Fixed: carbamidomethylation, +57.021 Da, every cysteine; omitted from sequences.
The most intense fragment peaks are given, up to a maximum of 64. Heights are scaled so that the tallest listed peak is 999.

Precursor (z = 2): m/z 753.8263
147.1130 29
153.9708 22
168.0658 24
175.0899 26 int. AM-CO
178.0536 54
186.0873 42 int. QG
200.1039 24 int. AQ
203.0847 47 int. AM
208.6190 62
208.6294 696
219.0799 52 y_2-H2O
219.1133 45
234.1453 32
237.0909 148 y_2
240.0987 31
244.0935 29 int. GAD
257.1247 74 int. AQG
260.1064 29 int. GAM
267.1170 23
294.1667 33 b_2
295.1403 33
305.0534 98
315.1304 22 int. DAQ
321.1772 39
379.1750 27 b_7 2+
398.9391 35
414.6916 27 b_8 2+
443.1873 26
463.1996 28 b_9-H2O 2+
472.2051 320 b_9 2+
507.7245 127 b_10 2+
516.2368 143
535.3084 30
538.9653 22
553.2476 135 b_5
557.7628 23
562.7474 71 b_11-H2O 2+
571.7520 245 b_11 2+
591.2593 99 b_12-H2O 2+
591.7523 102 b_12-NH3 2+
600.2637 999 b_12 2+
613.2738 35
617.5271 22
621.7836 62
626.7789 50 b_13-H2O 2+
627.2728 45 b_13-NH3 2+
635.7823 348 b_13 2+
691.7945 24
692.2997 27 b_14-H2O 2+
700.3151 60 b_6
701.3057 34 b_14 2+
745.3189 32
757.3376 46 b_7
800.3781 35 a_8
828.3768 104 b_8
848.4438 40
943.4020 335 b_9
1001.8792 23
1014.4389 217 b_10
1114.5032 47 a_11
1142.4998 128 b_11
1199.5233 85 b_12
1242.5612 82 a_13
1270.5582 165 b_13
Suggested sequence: RHSGDFGADAQGAMS (confidence 99%)
Modifications: none | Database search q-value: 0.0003 | Source protein: Myoglobin (Mb, P04247) | Residues: 119-133 | Peptide ends: one end was not made by the enzyme | Order not shown by the fragments: R1-H2, S3-D5

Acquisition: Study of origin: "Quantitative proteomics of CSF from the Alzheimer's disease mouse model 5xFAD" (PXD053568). The sample comes from Mus musculus. Recorded for this sample: material: cerebrospinal fluid. Digestion enzyme: trypsin. Tandem mass spectra were obtained on Q Exactive HF by means of HCD fragmentation.